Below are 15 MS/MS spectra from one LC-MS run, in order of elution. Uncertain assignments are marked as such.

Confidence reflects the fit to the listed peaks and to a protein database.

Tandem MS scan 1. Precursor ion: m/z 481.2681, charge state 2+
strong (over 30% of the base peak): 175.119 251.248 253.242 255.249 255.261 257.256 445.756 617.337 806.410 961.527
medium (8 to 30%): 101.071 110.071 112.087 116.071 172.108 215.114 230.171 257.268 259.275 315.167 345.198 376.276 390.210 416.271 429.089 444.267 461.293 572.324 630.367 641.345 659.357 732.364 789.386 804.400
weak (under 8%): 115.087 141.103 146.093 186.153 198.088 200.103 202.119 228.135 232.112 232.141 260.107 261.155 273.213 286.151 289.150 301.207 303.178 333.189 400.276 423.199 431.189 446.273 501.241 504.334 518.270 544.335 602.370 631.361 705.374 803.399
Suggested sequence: (+229.16)-DVQSAGR [0.95]
Precursor mass error: +2.6 ppm
Annotated peaks:
imm(Q)	101.071
imm(R-NH3)	112.087
y1	175.119
y2-NH3	215.114
cleaved tag	230.171
y2	232.141
y3-NH3	286.151
y3	303.178
internal-VQS	315.167
b1	345.198
y4	390.210
a2	416.271
b2	444.267
y5-NH3	501.241
y5	518.270
a3	544.335
b3	572.324
y6	617.337
a4	631.361
b4-H2O	641.345
b4	659.357
parent	961.527

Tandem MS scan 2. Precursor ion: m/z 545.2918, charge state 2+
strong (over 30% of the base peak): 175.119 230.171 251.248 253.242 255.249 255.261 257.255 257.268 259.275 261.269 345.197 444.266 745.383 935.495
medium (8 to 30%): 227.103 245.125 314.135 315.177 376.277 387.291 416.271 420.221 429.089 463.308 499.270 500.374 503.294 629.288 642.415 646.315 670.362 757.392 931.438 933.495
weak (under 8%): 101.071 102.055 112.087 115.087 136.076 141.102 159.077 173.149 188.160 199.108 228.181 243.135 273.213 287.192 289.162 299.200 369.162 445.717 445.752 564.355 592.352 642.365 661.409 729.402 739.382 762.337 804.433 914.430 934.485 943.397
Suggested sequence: (+229.16)-DVPESASR [0.75]
Annotated peaks:
imm(E)	102.055
imm(R-NH3)	112.087
y1	175.119
cleaved tag	230.171
y2-NH3	245.125
internal-PES	314.135
y3-H2O	315.177
b1	345.197
a2	416.271
y4	420.221
b2	444.266
y6-NH3	629.288
a4	642.365
y6	646.315
b4	670.362
a5	729.402
b5-H2O	739.382
y7	745.383
b5	757.392

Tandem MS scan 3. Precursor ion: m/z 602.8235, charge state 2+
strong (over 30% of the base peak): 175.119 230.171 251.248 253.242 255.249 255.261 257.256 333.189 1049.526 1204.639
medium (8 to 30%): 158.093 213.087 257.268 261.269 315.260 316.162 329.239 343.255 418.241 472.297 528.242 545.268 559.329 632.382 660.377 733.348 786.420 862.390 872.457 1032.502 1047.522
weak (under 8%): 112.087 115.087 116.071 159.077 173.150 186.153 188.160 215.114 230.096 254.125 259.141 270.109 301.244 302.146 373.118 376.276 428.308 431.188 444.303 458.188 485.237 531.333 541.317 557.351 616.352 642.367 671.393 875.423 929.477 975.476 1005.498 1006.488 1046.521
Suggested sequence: (+229.16)-LESTPDGTR [0.95]
Precursor mass error: +2.2 ppm
Annotated peaks:
imm(R-NH3)	112.087
y1-NH3	158.093
y1	175.119
cleaved tag	230.171
y2-NH3	259.141
internal-PDG	270.109
a1	315.260
y3-NH3	316.162
y3	333.189
b1	343.255
y4-NH3	431.188
a2	444.303
b2	472.297
y5-NH3	528.242
a3	531.333
b3-H2O	541.317
y5	545.268
b3	559.329
a4	632.382
b4-H2O	642.367
b4	660.377
y7	733.348
y8	862.390
b6	872.457
b7	929.477
parent	1204.639
Likely also present: (+229.16)-VVENDVSGR/2 at m/z 602.33, with y4 418.241, b2 428.308, b3 557.351, b4 671.393, b5 786.420, y8 875.423

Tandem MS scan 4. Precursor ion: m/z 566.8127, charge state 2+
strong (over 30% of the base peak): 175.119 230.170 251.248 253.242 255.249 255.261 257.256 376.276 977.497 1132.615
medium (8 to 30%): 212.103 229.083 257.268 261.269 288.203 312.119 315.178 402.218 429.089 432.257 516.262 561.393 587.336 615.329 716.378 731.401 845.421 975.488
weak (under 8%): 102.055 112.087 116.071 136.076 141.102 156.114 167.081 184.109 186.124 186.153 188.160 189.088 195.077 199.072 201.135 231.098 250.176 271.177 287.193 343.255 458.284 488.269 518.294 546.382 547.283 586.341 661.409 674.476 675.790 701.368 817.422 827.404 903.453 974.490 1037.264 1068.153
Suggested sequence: (+229.16)-GDNVTEIR [0.90]
Precursor mass error: +1.9 ppm
Annotated peaks:
imm(E)	102.055
imm(R-NH3)	112.087
y1	175.119
cleaved tag	230.170
y2-NH3	271.177
b1	287.193
y2	288.203
b2	402.218
a3	488.269
b3	516.262
y4	518.294
a4	587.336
b4	615.329
b5	716.378
y6	731.401
a6	817.422
b6-H2O	827.404
b6	845.421
parent	1132.615

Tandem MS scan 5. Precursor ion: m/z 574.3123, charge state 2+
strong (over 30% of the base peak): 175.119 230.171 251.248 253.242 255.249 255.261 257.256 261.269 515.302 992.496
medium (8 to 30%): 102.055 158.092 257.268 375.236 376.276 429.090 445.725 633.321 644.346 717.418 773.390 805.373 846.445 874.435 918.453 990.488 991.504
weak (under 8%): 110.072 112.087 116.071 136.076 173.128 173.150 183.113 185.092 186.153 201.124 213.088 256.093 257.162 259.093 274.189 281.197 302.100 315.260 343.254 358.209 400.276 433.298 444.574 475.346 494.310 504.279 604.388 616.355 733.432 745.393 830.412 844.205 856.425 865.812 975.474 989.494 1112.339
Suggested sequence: (+229.16)-GDLEEISR [0.50]
Annotated peaks:
imm(E)	102.055
imm(R-NH3)	112.087
y1-NH3	158.092
y1	175.119
cleaved tag	230.171
y3-NH3	358.209
y3	375.236
y4	504.279
b3	515.302
a4	616.355
y5	633.321
b4	644.346
a5	745.393
b5	773.390

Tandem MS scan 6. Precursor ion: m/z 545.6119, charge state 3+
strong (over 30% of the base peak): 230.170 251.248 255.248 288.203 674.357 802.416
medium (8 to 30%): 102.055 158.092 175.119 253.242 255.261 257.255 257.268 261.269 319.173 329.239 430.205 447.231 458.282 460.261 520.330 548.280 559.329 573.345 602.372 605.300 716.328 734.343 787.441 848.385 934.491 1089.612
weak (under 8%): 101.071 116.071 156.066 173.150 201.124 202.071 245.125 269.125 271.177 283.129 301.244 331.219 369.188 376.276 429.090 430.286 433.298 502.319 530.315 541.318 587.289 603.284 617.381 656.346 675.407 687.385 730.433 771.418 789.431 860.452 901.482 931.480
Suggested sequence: unassigned

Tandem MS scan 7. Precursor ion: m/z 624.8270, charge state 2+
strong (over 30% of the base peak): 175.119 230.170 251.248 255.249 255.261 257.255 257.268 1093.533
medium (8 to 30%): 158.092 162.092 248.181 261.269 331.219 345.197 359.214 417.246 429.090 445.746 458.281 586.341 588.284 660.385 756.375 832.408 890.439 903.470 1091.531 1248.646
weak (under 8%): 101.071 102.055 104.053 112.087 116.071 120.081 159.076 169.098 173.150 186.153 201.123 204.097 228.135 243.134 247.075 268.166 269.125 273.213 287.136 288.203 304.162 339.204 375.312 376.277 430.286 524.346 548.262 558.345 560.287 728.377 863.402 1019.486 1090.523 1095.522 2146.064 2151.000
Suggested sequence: (+229.16)-EVQMDLER [0.85]
Precursor mass error: +0.9 ppm
Annotated peaks:
imm(Q)	101.071
imm(E)	102.055
imm(M)	104.053
imm(R-NH3)	112.087
y1-NH3	158.092
y1	175.119
cleaved tag	230.170
y2-NH3	287.136
y2	304.162
a1	331.219
b1	359.214
y3	417.246
a2	430.286
b2	458.281
a3	558.345
b3	586.341
b5	832.408
y7	890.439
parent	1248.646

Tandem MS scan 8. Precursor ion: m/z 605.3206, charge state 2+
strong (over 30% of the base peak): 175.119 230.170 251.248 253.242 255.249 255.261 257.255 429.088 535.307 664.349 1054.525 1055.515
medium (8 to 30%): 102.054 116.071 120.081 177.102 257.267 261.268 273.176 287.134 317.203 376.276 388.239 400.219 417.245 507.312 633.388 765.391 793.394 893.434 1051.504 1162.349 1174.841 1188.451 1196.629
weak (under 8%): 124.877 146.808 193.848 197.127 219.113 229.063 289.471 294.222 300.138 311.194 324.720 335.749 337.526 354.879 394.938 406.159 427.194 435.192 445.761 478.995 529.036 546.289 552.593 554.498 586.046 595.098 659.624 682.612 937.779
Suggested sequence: (+229.16)-SAFEELER [0.75]
Annotated peaks:
imm(E)	102.054
imm(F)	120.081
y1	175.119
cleaved tag	230.170
y2-NH3	287.134
b1	317.203
b2	388.239
y3-NH3	400.219
internal-FEE	406.159
y3	417.245
a3	507.312
b3	535.307
y4	546.289
b4	664.349
b5	793.394
y7	893.434

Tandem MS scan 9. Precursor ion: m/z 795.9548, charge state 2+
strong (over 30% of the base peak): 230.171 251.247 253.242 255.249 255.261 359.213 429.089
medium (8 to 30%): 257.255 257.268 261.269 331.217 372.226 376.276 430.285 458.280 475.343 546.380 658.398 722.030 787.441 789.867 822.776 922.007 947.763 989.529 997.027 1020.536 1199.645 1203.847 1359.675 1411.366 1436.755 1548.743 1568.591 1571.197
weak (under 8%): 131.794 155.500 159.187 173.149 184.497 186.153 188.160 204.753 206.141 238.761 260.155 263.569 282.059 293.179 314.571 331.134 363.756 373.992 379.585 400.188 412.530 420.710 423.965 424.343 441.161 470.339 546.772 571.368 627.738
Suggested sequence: (+229.16)-EVLSEEEAVK(+229.16) [0.95]
Precursor mass error: +2.0 ppm
Annotated peaks:
cleaved tag	230.171
a1	331.217
b1	359.213
y1	376.276
a2	430.285
b2	458.280
y2	475.343
y3	546.380
b3	571.368
b4	658.398
b5	787.441
y7	1020.536

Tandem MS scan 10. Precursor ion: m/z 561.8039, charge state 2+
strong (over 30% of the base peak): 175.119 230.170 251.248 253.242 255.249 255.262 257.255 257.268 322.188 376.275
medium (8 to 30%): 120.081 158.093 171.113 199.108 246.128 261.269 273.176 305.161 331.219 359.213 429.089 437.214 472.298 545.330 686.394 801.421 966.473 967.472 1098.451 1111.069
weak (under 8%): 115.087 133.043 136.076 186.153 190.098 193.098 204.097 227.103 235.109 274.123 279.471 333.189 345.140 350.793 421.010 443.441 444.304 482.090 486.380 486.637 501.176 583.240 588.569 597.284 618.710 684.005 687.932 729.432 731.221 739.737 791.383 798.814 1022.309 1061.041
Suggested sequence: (+229.16)-ELVDDFR [0.65]
Annotated peaks:
imm(F)	120.081
y1-NH3	158.093
y1	175.119
cleaved tag	230.170
y2-NH3	305.161
y2	322.188
a1	331.219
b1	359.213
y3	437.214
a2	444.304
b2	472.298
b4	686.394
b5	801.421

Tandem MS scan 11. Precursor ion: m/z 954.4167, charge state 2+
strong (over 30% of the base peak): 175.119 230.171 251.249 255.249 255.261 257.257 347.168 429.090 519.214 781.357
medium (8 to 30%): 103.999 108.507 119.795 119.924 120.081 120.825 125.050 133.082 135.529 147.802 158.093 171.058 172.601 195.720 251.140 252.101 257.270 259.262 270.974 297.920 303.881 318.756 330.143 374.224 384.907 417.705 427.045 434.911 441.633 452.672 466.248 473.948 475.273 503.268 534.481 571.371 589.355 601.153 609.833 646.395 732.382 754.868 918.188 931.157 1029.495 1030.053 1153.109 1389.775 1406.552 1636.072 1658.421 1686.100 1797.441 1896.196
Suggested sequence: (+229.16)-SGEYDFGAAFDGDGDR [0.85]
Precursor mass error: +0.8 ppm
Annotated peaks:
imm(F)	120.081
y1-NH3	158.093
y1	175.119
cleaved tag	230.171
y3-NH3	330.143
y3	347.168
b2	374.224
a3	475.273
b3	503.268
y5	519.214
b5	781.357

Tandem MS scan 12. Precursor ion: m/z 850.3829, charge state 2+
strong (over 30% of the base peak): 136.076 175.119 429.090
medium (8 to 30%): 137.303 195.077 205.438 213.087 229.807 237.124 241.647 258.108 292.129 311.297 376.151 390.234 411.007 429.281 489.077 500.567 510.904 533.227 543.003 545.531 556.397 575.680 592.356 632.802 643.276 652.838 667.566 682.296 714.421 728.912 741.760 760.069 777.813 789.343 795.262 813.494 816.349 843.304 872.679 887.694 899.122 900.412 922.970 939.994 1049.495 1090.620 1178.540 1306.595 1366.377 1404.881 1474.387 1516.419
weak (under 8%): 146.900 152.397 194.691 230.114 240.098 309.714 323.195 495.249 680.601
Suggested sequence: (+42.01)-STYQEFIQQNEDR [0.90]
Precursor mass error: +1.6 ppm
Annotated peaks:
imm(Y)	136.076
y1	175.119
b2-H2O	213.087
b3-H2O	376.151
y4	533.227
y5-H2O	643.276
y6	789.343
y8	1049.495
y9	1178.540
y10	1306.595

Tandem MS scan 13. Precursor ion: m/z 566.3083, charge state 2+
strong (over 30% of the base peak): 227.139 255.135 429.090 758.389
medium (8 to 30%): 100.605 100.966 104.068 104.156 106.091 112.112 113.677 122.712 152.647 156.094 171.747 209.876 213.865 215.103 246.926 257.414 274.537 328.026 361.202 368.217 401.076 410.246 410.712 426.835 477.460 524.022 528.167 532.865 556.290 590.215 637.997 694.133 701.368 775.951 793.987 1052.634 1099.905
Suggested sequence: no reliable match

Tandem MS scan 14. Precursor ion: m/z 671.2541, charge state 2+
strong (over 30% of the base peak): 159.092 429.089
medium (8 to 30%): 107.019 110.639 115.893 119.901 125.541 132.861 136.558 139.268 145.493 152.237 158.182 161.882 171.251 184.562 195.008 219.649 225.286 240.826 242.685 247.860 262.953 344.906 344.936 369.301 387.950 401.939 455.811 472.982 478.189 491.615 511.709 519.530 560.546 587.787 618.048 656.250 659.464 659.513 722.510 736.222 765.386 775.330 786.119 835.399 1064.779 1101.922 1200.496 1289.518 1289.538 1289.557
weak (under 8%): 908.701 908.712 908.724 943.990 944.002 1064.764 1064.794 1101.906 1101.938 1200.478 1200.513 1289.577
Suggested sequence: not identified

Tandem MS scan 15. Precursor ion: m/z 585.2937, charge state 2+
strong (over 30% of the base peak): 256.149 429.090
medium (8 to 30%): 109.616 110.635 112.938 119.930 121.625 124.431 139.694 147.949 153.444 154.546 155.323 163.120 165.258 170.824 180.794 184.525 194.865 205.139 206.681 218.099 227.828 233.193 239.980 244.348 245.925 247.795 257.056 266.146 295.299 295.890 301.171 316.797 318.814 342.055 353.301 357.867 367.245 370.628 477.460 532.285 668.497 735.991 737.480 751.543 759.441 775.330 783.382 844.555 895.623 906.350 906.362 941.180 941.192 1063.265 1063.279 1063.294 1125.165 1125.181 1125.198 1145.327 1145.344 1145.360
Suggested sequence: unassigned

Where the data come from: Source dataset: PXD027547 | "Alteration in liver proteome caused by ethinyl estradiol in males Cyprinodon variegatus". This sample is of Cyprinodon variegatus origin. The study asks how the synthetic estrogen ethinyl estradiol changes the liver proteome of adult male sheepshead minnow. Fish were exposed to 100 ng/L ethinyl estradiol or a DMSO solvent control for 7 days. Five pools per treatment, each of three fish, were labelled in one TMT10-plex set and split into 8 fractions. Sample conditions: run type: fraction series; material: liver; sex: male; TMT mix: 5 ethinyl estradiol 100 ng/L pools and 5 solvent control (DMSO) pools; time: 7 days exposure. Proteolysis was carried out with trypsin. Instrument of acquisition: LTQ Orbitrap Elite.